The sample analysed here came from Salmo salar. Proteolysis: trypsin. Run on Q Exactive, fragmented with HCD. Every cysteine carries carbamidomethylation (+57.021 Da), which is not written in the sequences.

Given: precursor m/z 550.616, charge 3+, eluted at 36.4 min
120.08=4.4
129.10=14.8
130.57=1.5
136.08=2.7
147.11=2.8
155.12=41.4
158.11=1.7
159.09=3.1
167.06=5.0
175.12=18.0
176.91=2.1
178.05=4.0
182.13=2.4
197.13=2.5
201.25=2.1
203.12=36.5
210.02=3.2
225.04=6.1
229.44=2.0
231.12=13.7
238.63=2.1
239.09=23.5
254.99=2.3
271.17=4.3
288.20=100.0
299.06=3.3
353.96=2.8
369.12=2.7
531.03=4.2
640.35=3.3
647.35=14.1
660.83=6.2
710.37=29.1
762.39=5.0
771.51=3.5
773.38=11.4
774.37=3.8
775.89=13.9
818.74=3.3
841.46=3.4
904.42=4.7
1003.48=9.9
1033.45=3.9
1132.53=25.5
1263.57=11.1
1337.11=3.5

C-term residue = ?
Arginine, written R.

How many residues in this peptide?
Number of residues: 14.

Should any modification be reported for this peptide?
Modifications to report: none.

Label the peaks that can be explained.
175.12,y1
288.20,y2
647.35,y5
762.39,y6
660.83,y11++
710.37,y12++
775.89,y13++
231.12,b2
1003.48,b9
271.17,y2-NH3
203.12,a2

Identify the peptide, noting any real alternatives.
VMVSRSEVDMLDIR, probability 99%

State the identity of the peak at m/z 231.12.
Peak m/z 231.12 -> b2: the first 2 residues (VM), charge 1+.

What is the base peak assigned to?
Ion: y2. m/z: 288.20. Corresponds to the last 2 residues (IR), charge 1+.